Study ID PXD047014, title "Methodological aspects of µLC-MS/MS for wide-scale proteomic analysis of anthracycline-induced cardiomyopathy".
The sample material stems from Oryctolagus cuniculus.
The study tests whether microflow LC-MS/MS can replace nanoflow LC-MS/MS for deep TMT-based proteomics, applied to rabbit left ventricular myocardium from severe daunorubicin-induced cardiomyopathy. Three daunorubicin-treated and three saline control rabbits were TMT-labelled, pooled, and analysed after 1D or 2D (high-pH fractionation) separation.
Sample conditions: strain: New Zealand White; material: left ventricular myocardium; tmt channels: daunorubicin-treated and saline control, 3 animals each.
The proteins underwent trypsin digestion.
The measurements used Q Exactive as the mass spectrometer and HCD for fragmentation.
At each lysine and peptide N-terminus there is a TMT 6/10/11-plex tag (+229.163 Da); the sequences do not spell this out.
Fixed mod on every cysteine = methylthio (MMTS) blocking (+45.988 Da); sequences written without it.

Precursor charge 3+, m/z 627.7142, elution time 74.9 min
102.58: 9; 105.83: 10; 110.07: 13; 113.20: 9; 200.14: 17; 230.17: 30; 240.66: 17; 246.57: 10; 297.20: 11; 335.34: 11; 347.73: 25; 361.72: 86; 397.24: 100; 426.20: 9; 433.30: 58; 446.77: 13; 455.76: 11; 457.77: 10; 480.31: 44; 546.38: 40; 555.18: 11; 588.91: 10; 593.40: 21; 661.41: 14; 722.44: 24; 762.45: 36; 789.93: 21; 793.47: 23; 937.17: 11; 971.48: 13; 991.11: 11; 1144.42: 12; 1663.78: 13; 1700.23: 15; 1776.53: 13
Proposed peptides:
#1 LHLEAVNITDLGK (prob. 99%)
Molecular formula: C79[13C]8H147N19[15N]2O24
Precursor error: +3.8 ppm
Share of listed intensity explained: 68%
Protein: Interleukin-1 receptor antagonist protein (IL1RN, P26890)
Residues: 103-115
Organism: Oryctolagus cuniculus
Precursor neutral mass: 1880.121 Da
Stretches of unproven order: L1-H2, N7-I8, G12-K13
Matched peaks: 433.30 y2, 546.38 y3, 661.41 y4, 762.45 y5, 480.31 b2, 240.66 b2²⁺, 593.40 b3, 297.20 b3²⁺, 722.44 b4, 361.72 b4²⁺, 793.47 b5, 397.24 b5²⁺, 446.77 b6²⁺, 110.07 H immonium, 230.17 whole tag